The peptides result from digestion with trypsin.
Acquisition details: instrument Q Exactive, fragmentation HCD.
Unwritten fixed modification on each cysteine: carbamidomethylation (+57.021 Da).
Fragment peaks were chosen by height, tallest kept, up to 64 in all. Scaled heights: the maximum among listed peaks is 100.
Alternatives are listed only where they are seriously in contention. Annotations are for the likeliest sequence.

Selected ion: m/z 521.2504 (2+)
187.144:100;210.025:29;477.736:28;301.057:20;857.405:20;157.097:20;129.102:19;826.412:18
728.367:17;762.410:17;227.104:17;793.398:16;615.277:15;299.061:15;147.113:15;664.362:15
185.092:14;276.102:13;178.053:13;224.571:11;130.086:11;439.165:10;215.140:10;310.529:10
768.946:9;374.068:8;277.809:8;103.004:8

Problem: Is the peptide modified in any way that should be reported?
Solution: Yes - oxidation on M6.

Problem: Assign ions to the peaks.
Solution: y8(2+) = 477.736 | y7 = 857.405 | a2 = 157.097 | y1-H2O = 129.102 | y6 = 728.367 | y5 = 615.277 | y1 = 147.113 | b2 = 185.092 | y1-NH3 = 130.086

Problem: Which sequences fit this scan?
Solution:
- SPELSM[+15.9949]FSK (confidence 99%)

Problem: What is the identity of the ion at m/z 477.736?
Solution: Assignment for m/z 477.736: y8(2+), i.e. the last 8 residues (PELSMFSK), charge 2+.

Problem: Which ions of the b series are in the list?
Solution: b2.